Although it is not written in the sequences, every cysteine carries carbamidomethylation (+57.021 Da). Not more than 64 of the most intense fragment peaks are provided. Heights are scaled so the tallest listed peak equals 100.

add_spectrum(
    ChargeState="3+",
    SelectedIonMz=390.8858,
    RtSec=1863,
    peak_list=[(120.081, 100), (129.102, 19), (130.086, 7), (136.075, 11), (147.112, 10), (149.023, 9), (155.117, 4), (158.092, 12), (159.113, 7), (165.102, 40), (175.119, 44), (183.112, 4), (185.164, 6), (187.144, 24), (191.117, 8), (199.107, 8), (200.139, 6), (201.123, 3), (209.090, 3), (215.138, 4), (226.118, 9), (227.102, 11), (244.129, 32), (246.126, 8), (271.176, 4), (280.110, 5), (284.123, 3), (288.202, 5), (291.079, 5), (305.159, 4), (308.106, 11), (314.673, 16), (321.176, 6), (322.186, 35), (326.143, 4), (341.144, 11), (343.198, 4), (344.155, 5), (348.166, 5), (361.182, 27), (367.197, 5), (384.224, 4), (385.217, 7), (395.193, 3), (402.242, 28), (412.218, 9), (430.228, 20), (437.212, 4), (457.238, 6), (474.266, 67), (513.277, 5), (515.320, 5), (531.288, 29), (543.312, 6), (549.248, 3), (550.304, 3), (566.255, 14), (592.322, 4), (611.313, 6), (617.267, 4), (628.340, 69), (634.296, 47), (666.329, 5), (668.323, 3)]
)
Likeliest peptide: KDSVIPENIR, probability 0.99
Monoisotopic mass: 1169.6404 Da | Precursor mass error: -4.1 ppm | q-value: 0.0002 | Species: Mus musculus | Neutral mass: 1169.636 Da | Order not fixed by the main ion series: K1-D2, S3-V4
Annotated peaks: [(175.119, "y1"), (288.202, "y2"), (402.242, "y3"), (531.288, "y4"), (628.340, "y5"), (314.673, "y5²⁺"), (244.129, "b2"), (430.228, "b4"), (543.312, "b5"), (158.092, "y1-NH3"), (271.176, "y2-NH3"), (513.277, "y4-H2O"), (611.313, "y5-NH3"), (226.118, "b2-H2O"), (227.102, "b2-NH3"), (412.218, "b4-H2O"), (515.320, "a5"), (341.144, "internal PEN")]

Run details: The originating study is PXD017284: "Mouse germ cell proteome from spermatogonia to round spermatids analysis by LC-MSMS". Taxon: Mus musculus. The digesting enzyme was trypsin. Spectra were recorded on Q Exactive HF using HCD fragmentation.